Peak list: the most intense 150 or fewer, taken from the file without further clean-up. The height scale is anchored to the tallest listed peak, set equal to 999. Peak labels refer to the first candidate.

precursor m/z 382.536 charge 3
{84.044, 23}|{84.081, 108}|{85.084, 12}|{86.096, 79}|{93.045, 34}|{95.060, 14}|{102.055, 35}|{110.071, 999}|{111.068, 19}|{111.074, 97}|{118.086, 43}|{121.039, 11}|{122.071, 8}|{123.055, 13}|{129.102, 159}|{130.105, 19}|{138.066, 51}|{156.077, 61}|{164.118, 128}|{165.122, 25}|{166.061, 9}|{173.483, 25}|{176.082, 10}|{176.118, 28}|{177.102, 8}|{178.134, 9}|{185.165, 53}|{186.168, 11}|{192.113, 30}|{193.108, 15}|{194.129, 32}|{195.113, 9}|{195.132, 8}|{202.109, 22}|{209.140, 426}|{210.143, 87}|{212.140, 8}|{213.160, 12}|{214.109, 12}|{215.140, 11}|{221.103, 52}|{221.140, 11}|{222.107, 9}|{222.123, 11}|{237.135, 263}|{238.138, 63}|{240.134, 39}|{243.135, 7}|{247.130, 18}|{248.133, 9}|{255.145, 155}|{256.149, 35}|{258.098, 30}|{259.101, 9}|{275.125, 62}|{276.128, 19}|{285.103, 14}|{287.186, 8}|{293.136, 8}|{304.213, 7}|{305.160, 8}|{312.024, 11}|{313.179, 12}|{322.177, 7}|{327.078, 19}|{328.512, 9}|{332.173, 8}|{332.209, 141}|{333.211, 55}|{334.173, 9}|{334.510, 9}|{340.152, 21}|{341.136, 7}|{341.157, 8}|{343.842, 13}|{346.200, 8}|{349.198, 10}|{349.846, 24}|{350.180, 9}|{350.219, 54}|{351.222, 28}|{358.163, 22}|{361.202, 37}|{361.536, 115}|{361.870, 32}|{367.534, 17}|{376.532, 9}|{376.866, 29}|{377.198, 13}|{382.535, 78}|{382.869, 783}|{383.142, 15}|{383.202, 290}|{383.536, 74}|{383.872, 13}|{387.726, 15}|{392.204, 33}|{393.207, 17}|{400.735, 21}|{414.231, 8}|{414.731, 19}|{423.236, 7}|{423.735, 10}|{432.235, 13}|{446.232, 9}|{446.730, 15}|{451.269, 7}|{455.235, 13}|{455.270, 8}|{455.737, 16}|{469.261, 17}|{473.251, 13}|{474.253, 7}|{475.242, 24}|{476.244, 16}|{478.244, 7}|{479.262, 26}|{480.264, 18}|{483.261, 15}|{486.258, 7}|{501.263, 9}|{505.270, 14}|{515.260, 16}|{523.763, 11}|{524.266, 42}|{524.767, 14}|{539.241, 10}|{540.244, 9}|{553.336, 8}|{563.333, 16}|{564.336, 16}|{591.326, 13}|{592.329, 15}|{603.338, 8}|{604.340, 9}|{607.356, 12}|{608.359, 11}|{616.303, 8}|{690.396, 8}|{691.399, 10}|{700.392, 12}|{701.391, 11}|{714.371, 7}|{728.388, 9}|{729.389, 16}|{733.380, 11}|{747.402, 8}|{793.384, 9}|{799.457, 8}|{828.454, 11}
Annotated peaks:
E-H2O immonium 84.044
K-NH3 immonium 84.081
K-NH3 immonium 13C 85.084
L/I immonium 86.096
E immonium 102.055
H immonium 110.071
H immonium 13C 111.074
y1+ 118.086
int. VI-CO 185.165
int. VI-CO 13C 186.168
a2+ 209.140
a2+ 13C 210.143
int. VI 213.160
int. IE-CO 215.140
b2+ 237.135
b2+ 13C 238.138
b4++ 240.134
int. IE 243.135
int. HH-CO 247.130
y2+ 255.145
y2+ 13C 256.149
int. HH 275.125
int. HH 13C 276.128
int. M[+15.9949]H 285.103
b3-H2O+ 332.209
b3-H2O+ 13C 333.211
y5++ 334.173
b3+ 350.219
b3+ 13C 351.222
precursor-CH4SO+++ 361.202
precursor-H2O+++ 376.532
precursor+++ 382.535
y3+ 392.204
y3+ 13C 393.207
y7-CH4SO++ 423.236
b7++ 446.232
a4+ 451.269
y7++ 455.235
y4-CH4SO+ 475.242
y4-CH4SO+ 13C 476.244
b4+ 479.262
y4+ 539.241
y5-CH4SO+ 603.338
b5+ 607.356
b6-CH4SO+ 690.396
Peptide call: HVIEKM[+15.9949]HHV
Est. probability: 99%
Elemental formula: C50H80N16O13S; Calculated mass: 1144.5811 Da; Share of listed intensity explained: 52%; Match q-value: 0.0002; From protein: Interferon-induced helicase C domain-containing protein 1 (IFIH1, Q9BYX4); Order not shown by the fragments: H1-V2

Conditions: The sample material stems from Homo sapiens. No enzymatic digestion preceded the measurement of these peptides. These are HCD spectra acquired on Orbitrap Fusion.